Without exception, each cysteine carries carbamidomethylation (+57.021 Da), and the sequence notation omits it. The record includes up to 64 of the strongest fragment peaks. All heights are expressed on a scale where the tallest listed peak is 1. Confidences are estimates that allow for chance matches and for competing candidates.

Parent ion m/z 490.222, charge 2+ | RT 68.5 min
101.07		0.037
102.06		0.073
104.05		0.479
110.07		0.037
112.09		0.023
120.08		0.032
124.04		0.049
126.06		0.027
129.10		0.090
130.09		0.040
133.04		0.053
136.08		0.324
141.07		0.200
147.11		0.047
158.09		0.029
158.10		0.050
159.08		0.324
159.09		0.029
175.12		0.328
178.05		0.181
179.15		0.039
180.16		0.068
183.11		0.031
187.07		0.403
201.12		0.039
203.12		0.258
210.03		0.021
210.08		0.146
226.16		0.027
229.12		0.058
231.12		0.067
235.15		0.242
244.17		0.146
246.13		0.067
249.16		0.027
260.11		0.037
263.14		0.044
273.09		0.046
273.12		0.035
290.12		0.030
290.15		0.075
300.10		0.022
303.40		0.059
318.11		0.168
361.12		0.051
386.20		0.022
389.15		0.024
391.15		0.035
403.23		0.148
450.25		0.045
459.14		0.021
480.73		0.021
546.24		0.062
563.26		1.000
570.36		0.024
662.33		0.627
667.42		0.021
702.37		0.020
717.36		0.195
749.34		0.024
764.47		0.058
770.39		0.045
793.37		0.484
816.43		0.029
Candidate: GEMVCIDR
Confidence: very strong, 99%
Calculated mass: 978.4263 Da
Matched intensity: 65%
Bonds covered: 6 of 7
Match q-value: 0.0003
Source protein: Mitochondrial import inner membrane translocase subunit Tim10 (Tim10, Q9W2D6)
Location: 53-60
Observed mass: 978.429 Da
Order not fixed by the main ion series: G1-E2
Fragment assignments:
y1	175.12
y2	290.15
y3	403.23
y4	563.26
y5	662.33
y6	793.37
b2	187.07
b3	318.11
y1-NH3	158.09
y2-NH3	273.12
y3-NH3	386.20
y4-NH3	546.24
b3-H2O	300.10
a2	159.08
a3	290.12
int(ID-CO)	201.12
int(MV-CO)	203.12
int(ID)	229.12
int(MV)	231.12
int(VC)	260.11
int(CID)	389.15
int(MVC)	391.15
Imm-E	102.06
Imm-M	104.05
Imm-R-NH3	112.09
Imm-C(cam)	133.04

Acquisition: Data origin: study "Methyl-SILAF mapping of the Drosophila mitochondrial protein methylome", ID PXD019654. This sample is of Drosophila melanogaster origin. The enzyme used for digestion was trypsin. Tandem mass spectra were obtained by HCD.